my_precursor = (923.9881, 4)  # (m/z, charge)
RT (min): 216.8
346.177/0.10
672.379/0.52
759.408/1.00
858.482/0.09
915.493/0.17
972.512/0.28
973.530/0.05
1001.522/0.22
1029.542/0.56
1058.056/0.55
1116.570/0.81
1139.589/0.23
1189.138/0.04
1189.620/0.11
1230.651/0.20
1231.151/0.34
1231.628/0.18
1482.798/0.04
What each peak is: 672.38 -> y7, 759.41 -> y8, 858.48 -> y9, 915.49 -> y10, 972.51 -> y11, 1029.54 -> y12, 1116.57 -> y13, 1482.80 -> b13, 1001.52 -> b17 2+, 1058.06 -> b18 2+, 1139.59 -> b19 2+, 1189.14 -> b20 2+, 1230.65 -> b21-H2O 2+, 1231.15 -> b21-NH3 2+
Likeliest peptide: MVVRQPLELTESVEKFDIYVTVSGGGVSGQAGAIR - fairly high, 90%
Precursor error: -0.3 ppm
Backbone bonds with an ion: 12 of 34
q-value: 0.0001
Source protein: Small ribosomal subunit protein uS9 (rpsI, Q88N96)
Location: 46-80
Species: Pseudomonas putida

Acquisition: Derived from Pseudomonas putida KT2440. Recorded for this sample: strain: PaW85 (KT2440 isogenic); material: whole cells; genotype: truA deletion; medium: M9 glucose + casamino acids; time: mid-log phase. Proteolysis: trypsin. Run on LTQ Orbitrap XL.